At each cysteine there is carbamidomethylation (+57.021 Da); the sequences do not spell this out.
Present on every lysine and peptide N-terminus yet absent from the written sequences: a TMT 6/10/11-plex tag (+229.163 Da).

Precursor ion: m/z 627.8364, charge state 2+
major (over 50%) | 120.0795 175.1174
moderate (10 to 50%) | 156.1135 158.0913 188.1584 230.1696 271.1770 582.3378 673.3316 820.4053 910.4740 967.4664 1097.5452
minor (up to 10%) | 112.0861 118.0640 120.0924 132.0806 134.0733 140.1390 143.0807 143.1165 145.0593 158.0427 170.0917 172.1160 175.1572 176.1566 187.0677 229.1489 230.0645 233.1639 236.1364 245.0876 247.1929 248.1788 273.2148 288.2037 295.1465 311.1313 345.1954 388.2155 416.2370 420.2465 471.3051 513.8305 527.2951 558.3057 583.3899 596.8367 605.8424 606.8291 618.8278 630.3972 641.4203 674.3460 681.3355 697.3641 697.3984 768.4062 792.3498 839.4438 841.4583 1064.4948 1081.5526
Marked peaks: y_1 (175.1174), immonium F (120.0795), b_5 (673.3316), y_4 (582.3378), b_6 (820.4053), tag ion (230.1696), b_7 (967.4664), y_2-NH3 (271.1770), y_8 (910.4740), y_1-NH3 (158.0913), y_2 (288.2037), y_5 (697.3641), b_2 (416.2370), immonium R-NH3 (112.0861), precursor-H2O++ (618.8278), b_4 (558.3057), y_7 (839.4438), int. AA (143.0807), b_1 (345.1954), y_6 (768.4062)
ID: DAAADFFLR
Estimated confidence: firm
Runners-up: none found
Modified residues: only the fixed ones
Molecular formula: C55[13C]4H88N13[15N]O16
Monoisotopic mass: 1253.6607 Da
Explained intensity: 66%
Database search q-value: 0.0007
Protein: Uncharacterized protein (HaLaN_07203, A0A699YMZ9)
Order not fixed by the main ion series: none

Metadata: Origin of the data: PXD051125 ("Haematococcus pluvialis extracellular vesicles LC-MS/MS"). The study profiles the proteins of extracellular vesicles isolated from the culture medium of the microalga Haematococcus pluvialis at three growth stages (green vegetative motile, green nonmotile, red nonmotile cyst), grown under high light and sodium acetate stress. Two biological replicates per stage were TMT-labelled, pooled, and fractionated by HPLC before LC-MS/MS. Sample conditions: organism: Haematococcus pluvialis; material: extracellular vesicles from culture medium; treatment: high light (350 µmol/m2/s) and sodium acetate (45 mM) stress; extract: exosome protein extraction kit, tryptic peptides; method: TMT labelling, HPLC fractionation, LC-MS/MS. Proteolysis was carried out with trypsin.